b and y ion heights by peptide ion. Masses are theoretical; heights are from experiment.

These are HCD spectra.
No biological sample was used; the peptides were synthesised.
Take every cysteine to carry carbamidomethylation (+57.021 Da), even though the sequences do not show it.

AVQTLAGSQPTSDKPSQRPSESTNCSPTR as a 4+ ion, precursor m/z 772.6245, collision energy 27
171.113 (12) b2
299.171 (13) b3
400.219 (12) b4
513.303 (6) b5
584.340 (5) b6
744.682 (21) y20^3
787.368 (4) y21^3
816.379 (9) y22^3
835.373 (63) y7
852.392 (12) y15^2
859.065 (100) y24^3
896.760 (27) y25^3
916.439 (8) y16^2
930.442 (31) y26^3
973.128 (10) y27^3
1017.469 (1) y18^2
1067.993 (1) y19^2
1116.519 (18) y20^2

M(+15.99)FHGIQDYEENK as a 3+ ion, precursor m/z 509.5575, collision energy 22
147.113 (4) y1
260.124 (2) y4^2
261.156 (18) y2
301.641 (11) b5^2
341.656 (31) y5^2
365.671 (67) b6^2
390.198 (27) y3
399.169 (12) y6^2
423.184 (78) b7^2
432.170 (4) b3
463.199 (29) y7^2
489.191 (6) b4
504.716 (17) b8^2
519.241 (100) y4
569.237 (10) b9^2
602.276 (47) b5
616.781 (4) y10^2
633.758 (3) b10^2
682.304 (53) y5
690.315 (6) y11^2
730.334 (14) b6
797.331 (92) y6
845.361 (38) b7
925.390 (9) y7
1008.424 (4) b8

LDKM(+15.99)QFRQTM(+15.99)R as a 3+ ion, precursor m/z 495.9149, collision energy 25
175.119 (7) y1
229.118 (24) b2
354.185 (6) y5^2
357.213 (6) b3
427.719 (6) y6^2
468.242 (7) b7^2
491.748 (23) y7^2
504.249 (3) b4
551.261 (3) y4
565.266 (59) y8^2
629.313 (93) y9^2
656.313 (4) b10^2
686.827 (100) y10^2

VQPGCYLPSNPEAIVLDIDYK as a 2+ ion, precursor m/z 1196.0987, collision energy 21
228.134 (4) b2
310.176 (3) y2
425.203 (3) y3
538.287 (3) y4
542.239 (1) b5
653.314 (4) y5
705.302 (4) b6
766.398 (4) y6
818.387 (22) b7
865.467 (4) y7
1082.535 (100) y19^2
1116.514 (4) b10
1275.683 (5) y11
1526.731 (1) b14
1573.811 (19) y14
1686.895 (3) y15

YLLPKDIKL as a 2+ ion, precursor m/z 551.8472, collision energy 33
132.102 (5) y1
260.197 (17) y2
277.155 (100) b2
357.231 (14) y6^2
373.281 (16) y3
390.239 (6) b3
413.773 (16) y7^2
470.315 (3) y8^2
486.300 (2) b8^2
488.308 (6) y4
616.403 (6) y5
713.456 (82) y6
730.413 (15) b6
826.540 (39) y7
843.497 (8) b7
939.624 (6) y8
971.592 (1) b8

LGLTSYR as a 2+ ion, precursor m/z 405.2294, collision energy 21
171.113 (26) b2
175.119 (2) y1
284.197 (12) b3
320.177 (18) y5^2
338.182 (4) y2
385.245 (5) b4
425.214 (28) y3
526.262 (86) y4
639.346 (43) y5
696.367 (100) y6

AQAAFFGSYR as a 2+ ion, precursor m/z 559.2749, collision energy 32
136.074 (1) immonium Y
175.119 (7) y1
200.103 (66) b2
271.140 (35) b3
338.182 (2) y2
342.177 (5) b4
388.690 (1) y6^2
425.214 (3) y3
482.236 (25) y4
489.246 (1) b5
629.304 (37) y5
776.373 (44) y6
847.410 (44) y7
918.447 (100) y8

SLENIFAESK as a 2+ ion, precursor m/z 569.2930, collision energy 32
147.113 (8) y1
201.123 (82) b2
234.145 (44) y2
330.166 (14) b3
363.187 (21) y3
434.225 (46) y4
444.209 (13) b4
525.777 (2) y9^2
557.293 (6) b5
581.293 (100) y5
694.377 (34) y6
808.420 (69) y7
937.463 (80) y8

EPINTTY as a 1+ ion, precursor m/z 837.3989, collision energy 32
182.081 (34) y1
227.103 (60) b2
283.129 (100) y2
340.187 (35) b3
384.177 (11) y3
454.230 (77) b4
498.219 (18) y4
555.277 (42) b5
656.325 (18) b6
708.356 (20) y6

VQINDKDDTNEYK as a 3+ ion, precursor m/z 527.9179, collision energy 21
228.134 (25) b2
310.176 (5) y2
341.218 (2) b3
621.268 (15) y10^2
636.789 (2) b11^2
654.309 (2) y5
677.810 (100) y11^2
741.839 (22) y12^2
884.363 (2) y7

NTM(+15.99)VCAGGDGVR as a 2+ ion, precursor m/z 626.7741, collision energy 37
175.119 (18) y1
216.098 (16) b2
274.187 (2) y2
331.209 (63) y3
363.133 (26) b3
396.177 (2) y8^2
446.236 (3) y4
462.202 (3) b4
503.257 (7) y5
560.279 (42) y6
631.316 (51) y7
791.346 (100) y8
890.415 (60) y9
1037.450 (6) y10

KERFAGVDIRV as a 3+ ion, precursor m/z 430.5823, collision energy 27
118.086 (2) y1
251.653 (2) y4^2
274.187 (5) y2
301.187 (2) y5^2
316.679 (6) b5^2
345.190 (5) b6^2
387.271 (100) y3
394.724 (11) b7^2
452.238 (42) b8^2
502.298 (54) y4
508.780 (1) b9^2
516.801 (13) y9^2
581.322 (91) y10^2
586.830 (3) b10^2
601.367 (5) y5
632.352 (3) b5
658.388 (14) y6
689.373 (6) b6
729.425 (2) y7
876.494 (1) y8

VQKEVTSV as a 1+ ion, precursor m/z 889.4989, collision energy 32
228.134 (59) b2
356.229 (28) b3
485.272 (100) b4
584.340 (65) b5
662.372 (50) y6
685.388 (27) b6
772.420 (17) b7
790.430 (11) y7

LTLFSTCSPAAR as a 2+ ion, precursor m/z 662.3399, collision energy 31
175.119 (11) y1
215.139 (29) b2
317.193 (2) y3
328.223 (4) b3
381.682 (2) y7^2
414.246 (16) y4
475.292 (2) b4
498.732 (2) y9^2
501.278 (17) y5
661.309 (27) y6
762.356 (37) y7
849.388 (100) y8
996.457 (69) y9
1109.541 (23) y10
1210.589 (5) y11